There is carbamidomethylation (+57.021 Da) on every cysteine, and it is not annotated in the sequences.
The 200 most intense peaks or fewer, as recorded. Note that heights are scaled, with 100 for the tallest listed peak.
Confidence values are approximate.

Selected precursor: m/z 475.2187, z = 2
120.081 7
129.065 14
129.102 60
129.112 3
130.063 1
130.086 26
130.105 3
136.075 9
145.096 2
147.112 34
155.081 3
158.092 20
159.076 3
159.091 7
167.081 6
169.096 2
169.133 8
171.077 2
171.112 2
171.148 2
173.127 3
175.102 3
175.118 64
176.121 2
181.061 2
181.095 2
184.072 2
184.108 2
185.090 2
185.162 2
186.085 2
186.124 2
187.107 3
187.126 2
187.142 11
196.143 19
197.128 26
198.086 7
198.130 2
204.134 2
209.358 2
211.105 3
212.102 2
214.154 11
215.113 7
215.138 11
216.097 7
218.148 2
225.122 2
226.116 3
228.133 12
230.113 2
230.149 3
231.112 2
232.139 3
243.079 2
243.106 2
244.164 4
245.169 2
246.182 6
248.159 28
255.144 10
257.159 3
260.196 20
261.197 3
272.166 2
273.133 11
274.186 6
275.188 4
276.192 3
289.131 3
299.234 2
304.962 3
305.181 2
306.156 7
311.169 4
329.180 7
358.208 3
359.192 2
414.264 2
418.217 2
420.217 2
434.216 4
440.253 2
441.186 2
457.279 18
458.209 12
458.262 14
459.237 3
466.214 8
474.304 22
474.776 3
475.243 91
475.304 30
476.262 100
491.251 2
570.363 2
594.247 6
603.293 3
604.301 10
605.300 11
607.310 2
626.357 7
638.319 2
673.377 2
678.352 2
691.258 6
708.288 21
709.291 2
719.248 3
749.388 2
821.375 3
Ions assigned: 175.12 = y1 +R, 306.16 = y2 +M, 434.22 = y3 +Q, 594.25 = y4 +C, 708.29 = y5 +N, 821.38 = y6 +I, 158.09 = y1-NH3, 289.13 = y2-NH3, 691.26 = y5-NH3, 225.12 = b2-NH3, 214.15 = a2, 466.21 = prec-H2O^2, 129.11 = immonium R, 176.12 = y1+i, 709.29 = y5+i
Likeliest peptide: QINCQMR
Confidence in the match: very strong, 99%
Modified residues: only the fixed ones | Elemental formula: C36H64N14O12S2 | Monoisotopic mass: 948.4270 Da | Intensity explained: 17% | Cleavages seen: 6 of 6 | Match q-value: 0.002 | From protein: Tudor domain-containing protein 7 (Tdrd7, Q8K1H1) | Position in protein: 100-106 | Taxon: Mus musculus | Measured neutral mass: 948.423 Da | Order taken from the database: none

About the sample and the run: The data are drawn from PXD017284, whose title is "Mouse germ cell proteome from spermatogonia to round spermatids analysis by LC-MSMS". Sample organism: Mus musculus. Proteomic profiling of mouse male germ cells isolated at nine sub-stages of spermatogenesis, from spermatogonia through meiosis to round spermatids. Each sample's peptides were split into five high-pH fractions and each fraction was analysed three times. Recorded for this sample: material: male germ cells; fraction: fraction 2. The protease used was trypsin. Note that the data were acquired on Q Exactive HF with HCD fragmentation.